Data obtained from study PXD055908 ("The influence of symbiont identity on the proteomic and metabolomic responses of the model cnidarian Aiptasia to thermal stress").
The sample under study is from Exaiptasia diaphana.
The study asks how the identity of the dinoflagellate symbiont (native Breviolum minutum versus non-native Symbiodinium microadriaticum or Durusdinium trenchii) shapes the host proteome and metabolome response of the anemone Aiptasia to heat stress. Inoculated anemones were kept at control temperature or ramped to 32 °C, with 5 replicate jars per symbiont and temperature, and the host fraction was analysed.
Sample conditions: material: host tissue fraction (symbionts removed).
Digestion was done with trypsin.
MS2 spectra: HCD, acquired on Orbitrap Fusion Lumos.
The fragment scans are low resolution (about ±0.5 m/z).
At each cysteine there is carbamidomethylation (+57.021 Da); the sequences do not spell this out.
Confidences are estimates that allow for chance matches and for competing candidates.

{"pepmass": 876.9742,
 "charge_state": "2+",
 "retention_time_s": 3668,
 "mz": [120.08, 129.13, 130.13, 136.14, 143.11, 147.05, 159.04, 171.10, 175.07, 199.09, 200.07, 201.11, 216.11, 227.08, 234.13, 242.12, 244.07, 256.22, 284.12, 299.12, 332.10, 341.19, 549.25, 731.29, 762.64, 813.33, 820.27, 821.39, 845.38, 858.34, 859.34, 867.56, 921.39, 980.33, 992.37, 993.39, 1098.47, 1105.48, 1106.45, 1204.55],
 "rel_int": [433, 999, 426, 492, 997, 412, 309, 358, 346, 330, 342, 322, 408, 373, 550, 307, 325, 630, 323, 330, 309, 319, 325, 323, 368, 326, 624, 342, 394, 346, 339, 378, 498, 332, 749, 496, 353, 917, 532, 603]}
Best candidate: VAQSYVIATGTTLDVSK, probability 99%
PTMs: none | Chemical formula: C77H129N19O27 | Mass error: +1.9 ppm | Cleavages seen: 9 of 16 | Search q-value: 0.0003 | Protein: Large ribosomal subunit protein eL6 (A0A913Y9T0) | Organism: Exaiptasia diaphana | Measured neutral mass: 1751.934 Da
Fragment ions: y1 147.05 | y2 234.13 | y8 820.27 | y9 921.39 | y10 992.37 | y11 1105.48 | y12 1204.55 | b2 171.10 | b3 299.12 | b5 549.25 | a2 143.11 | Y immonium 136.14 | y8 M+1 821.39 | y10 M+1 993.39 | y11 M+1 1106.45